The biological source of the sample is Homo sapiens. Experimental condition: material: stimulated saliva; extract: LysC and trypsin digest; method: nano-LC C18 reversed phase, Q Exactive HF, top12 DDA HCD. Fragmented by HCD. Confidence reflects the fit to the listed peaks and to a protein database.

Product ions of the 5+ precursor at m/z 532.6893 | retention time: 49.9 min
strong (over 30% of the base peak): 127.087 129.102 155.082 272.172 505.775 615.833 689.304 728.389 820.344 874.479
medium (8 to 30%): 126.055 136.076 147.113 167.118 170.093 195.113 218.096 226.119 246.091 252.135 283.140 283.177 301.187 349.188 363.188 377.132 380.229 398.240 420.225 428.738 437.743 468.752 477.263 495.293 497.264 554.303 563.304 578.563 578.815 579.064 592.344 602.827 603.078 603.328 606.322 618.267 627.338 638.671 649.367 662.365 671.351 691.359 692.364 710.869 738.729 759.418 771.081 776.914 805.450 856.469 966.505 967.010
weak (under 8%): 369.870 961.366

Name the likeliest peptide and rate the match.
GPPPPPGKPQGPPPQGGNKPQGPPPPGK - 99%

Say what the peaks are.
127.087 = a2, 155.082 = b2, 874.479 = y9, 615.833 = y13(2+), 505.775 = b11(2+), 728.389 = y15(2+), 129.102 = y1-H2O, 398.240 = y4, 771.081 = y24(3+), 226.119 = PQ internal, 671.351 = y14-NH3(2+), 776.914 = y16(2+), 301.187 = y3, 420.225 = PPPQ internal, 252.135 = b3, 477.263 = b10(2+), 195.113 = PP internal, 349.188 = b4, 495.293 = y5, 738.729 = y23(3+), 592.344 = y6, 603.328 = b13(2+) iso1, 649.367 = y7, 578.815 = y12-NH3(2+), 967.010 = y20(2+) iso1, 602.827 = b13(2+), 283.140 = PQG internal, 497.264 = b11-NH3(2+), 554.303 = b12(2+), 468.752 = b10-NH3(2+), 167.118 = PP-CO internal, 283.177 = y3-H2O, 966.505 = y20(2+), 380.229 = y4-H2O, 147.113 = y1, 437.743 = y9(2+)

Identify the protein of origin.
Basic salivary proline-rich protein 2 (PRB2, P02812), residues 70 to 97; the same sequence is also encoded elsewhere (other genes: 1).